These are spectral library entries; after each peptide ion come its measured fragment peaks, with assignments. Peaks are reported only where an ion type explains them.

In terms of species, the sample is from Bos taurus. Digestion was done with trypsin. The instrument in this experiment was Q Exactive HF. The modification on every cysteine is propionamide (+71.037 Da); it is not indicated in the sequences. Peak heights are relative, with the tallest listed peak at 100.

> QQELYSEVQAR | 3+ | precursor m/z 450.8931
101.071 / 28 (a1); 102.055 / 34 (imm(E)); 136.076 / 100 (imm(Y)); 175.119 / 83 (y1); 246.157 / 18 (y2); 369.141 / 22 (b3-NH3)
374.213 / 34 (y3); 473.283 / 37 (y4); 481.237 / 13 (b4-H2O); 602.324 / 15 (y5); 689.346 / 24 (y6)
Reliability: 99%